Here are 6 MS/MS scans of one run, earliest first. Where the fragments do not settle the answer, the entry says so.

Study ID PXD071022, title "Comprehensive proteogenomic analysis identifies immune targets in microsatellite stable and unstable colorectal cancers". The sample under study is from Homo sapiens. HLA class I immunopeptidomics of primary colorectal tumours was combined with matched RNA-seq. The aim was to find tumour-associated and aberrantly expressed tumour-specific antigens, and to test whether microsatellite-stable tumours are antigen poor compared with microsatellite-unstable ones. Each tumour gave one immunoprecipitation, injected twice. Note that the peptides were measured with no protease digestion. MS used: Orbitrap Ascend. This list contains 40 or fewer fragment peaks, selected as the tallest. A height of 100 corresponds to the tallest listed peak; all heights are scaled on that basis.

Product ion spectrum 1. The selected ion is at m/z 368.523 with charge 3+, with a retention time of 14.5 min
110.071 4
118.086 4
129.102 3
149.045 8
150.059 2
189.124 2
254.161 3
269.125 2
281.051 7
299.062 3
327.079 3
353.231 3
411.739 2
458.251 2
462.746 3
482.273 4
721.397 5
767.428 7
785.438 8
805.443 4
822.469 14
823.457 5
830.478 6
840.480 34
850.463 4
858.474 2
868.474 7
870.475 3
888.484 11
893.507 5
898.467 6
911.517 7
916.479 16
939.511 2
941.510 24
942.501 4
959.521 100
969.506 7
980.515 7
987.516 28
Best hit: RPVEKESQM - 90%
Share of listed intensity explained: 5%
Backbone bonds with an ion: 4 of 8
Fragment assignments: 150.059 -> y1 | 254.161 -> b2 | 353.231 -> b3 | 482.273 -> b4 | 721.397 -> b6-H2O

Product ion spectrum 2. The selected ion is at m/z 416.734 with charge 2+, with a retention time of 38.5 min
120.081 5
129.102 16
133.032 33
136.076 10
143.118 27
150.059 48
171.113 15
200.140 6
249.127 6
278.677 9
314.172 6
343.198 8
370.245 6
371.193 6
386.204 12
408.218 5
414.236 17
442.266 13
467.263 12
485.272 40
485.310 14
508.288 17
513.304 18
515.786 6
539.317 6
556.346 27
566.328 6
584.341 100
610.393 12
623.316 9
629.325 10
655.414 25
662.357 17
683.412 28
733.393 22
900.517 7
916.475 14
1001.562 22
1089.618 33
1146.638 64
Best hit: VAAKDVVM - 99%
Share of listed intensity explained: 59%
Backbone bonds with an ion: 6 of 7
Fragment assignments: 143.118 -> a2 | 150.059 -> y1 | 171.113 -> b2 | 200.140 -> int(AK) | 249.127 -> y2 | 314.172 -> int(DVV) | 343.198 -> int(KDV) | 370.245 -> b4 | 386.204 -> int(AAKD) | 408.218 -> parent-NH3++ | 414.236 -> int(AKDV) | 442.266 -> int(KDVV) | 467.263 -> b5-H2O | 485.272 -> b5 | 556.346 -> a6 | 566.328 -> b6-H2O | 584.341 -> b6 | 655.414 -> a7 | 662.357 -> y6 | 683.412 -> b7 | 733.393 -> y7

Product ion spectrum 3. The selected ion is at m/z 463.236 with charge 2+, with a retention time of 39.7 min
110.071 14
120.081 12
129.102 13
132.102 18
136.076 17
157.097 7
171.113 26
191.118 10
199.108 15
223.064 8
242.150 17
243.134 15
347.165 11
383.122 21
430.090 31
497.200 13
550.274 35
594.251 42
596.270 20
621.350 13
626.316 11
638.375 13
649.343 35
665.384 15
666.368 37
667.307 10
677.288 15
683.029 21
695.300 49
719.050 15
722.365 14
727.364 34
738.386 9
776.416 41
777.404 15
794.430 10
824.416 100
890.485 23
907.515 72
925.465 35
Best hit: TPTEEHVL - 99%
Share of listed intensity explained: 41%
Backbone bonds with an ion: 5 of 7
Fragment assignments: 110.071 -> immonium H | 132.102 -> y1 | 171.113 -> a2 | 199.108 -> b2 | 497.200 -> int(TEEH) | 594.251 -> int(PTEEH) | 626.316 -> y5 | 667.307 -> a6 | 677.288 -> b6-H2O | 695.300 -> b6 | 727.364 -> y6 | 824.416 -> y7 | 925.465 -> parent

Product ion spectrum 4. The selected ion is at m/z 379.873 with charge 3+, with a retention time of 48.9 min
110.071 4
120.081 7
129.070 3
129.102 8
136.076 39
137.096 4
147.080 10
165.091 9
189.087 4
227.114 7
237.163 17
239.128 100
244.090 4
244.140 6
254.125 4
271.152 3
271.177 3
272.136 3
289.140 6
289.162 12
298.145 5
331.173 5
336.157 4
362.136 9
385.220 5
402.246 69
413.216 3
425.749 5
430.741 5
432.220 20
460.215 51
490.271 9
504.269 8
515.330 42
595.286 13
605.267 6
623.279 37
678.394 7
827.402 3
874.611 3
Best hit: SRSEYLNRL - 99%
Share of listed intensity explained: 56%
Backbone bonds with an ion: 5 of 8
Fragment assignments: 136.076 -> immonium Y | 227.114 -> b2-NH3 | 244.140 -> b2 | 271.152 -> int(NR) | 271.177 -> y2-NH3 | 331.173 -> b3 | 385.220 -> y3-NH3 | 402.246 -> y3 | 432.220 -> a4 | 460.215 -> b4 | 515.330 -> y4 | 595.286 -> a5 | 605.267 -> b5-H2O | 623.279 -> b5 | 678.394 -> y5

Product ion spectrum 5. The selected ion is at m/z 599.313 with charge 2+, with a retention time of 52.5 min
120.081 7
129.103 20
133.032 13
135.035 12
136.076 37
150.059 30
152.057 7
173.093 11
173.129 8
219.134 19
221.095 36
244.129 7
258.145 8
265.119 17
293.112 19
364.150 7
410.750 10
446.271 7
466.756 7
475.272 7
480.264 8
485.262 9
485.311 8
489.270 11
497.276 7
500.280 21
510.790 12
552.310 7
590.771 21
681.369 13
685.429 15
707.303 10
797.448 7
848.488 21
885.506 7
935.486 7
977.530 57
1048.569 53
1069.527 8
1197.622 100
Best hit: KEKVSIYEAM - 99%
Share of listed intensity explained: 63%
Backbone bonds with an ion: 7 of 9
Fragment assignments: 136.076 -> immonium Y | 150.059 -> y1 | 221.095 -> y2 | 258.145 -> b2 | 265.119 -> int(YE-CO) | 293.112 -> int(YE) | 364.150 -> int(YEA) | 480.264 -> b8-H2O++ | 485.311 -> b4 | 489.270 -> b8++ | 685.429 -> b6 | 848.488 -> b7 | 977.530 -> b8 | 1048.569 -> b9 | 1069.527 -> y9 | 1197.622 -> parent

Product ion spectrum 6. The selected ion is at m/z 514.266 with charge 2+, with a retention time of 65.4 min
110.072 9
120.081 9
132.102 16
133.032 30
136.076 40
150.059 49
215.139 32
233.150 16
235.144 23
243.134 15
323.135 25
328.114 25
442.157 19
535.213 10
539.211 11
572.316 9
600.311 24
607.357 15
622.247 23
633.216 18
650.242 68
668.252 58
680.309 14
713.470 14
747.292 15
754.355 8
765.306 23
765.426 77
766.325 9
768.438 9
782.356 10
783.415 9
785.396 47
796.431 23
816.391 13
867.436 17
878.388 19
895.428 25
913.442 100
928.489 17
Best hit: IEGMLSHQL - 80% or ELGLMNTHI - 5%
Different peptides fit this precursor.
Fragment assignments for the first candidate: 110.072 -> immonium H | 132.102 -> y1 | 215.139 -> a2 | 243.134 -> b2 | 785.396 -> y7